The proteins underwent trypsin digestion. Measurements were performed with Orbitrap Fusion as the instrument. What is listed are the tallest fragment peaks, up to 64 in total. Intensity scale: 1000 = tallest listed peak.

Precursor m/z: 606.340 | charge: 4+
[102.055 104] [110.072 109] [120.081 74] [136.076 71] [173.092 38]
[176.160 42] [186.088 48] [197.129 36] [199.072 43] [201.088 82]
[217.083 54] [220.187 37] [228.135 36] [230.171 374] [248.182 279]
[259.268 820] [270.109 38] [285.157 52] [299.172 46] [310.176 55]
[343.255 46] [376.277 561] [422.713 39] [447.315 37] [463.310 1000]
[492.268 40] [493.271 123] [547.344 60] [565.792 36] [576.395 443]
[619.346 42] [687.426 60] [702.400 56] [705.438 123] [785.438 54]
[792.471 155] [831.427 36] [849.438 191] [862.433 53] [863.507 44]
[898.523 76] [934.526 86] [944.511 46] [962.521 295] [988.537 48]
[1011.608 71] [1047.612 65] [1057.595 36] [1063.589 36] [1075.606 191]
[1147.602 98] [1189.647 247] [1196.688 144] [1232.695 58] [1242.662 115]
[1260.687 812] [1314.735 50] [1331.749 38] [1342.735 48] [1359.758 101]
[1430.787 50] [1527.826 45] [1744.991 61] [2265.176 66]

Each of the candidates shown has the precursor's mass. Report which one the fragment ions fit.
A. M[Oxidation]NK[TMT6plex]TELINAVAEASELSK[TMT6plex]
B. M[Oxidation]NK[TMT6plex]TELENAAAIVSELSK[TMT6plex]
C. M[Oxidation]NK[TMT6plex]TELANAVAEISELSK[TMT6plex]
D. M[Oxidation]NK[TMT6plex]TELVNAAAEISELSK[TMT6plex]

A, which is M[Oxidation]NK[TMT6plex]TELINAVAEASELSK[TMT6plex].

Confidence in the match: 99%
Peak identities:
* 102.055 = imm(E)
* 173.092 = internal-AE-CO
* 186.088 = internal-NA
* 199.072 = internal-SE-H2O
* 201.088 = internal-AE
* 217.083 = internal-SE
* 228.135 = internal-IN
* 230.171 = tag ion
* 285.157 = internal-NAV
* 299.172 = internal-INA
* 310.176 = b3(2+)
* 376.277 = y1
* 463.310 = y2
* 576.395 = y3
* 619.346 = b3
* 687.426 = y4-H2O
* 702.400 = internal-NK[TMT6plex]TE
* 705.438 = y4
* 785.438 = b5-CH4SO
* 792.471 = y5
* 831.427 = b5-H2O
* 849.438 = b5
* 863.507 = y6
* 898.523 = b6-CH4SO
* 934.526 = a6
* 944.511 = b6-H2O
* 962.521 = b6
* 1011.608 = b7-CH4SO
* 1047.612 = a7
* 1057.595 = b7-H2O
* 1063.589 = y8
* 1075.606 = b7
* 1189.647 = b8
* 1196.688 = b9-CH4SO
* 1232.695 = a9
* 1260.687 = b9
* 1342.735 = b10-NH3
* 1359.758 = b10
* 1430.787 = b11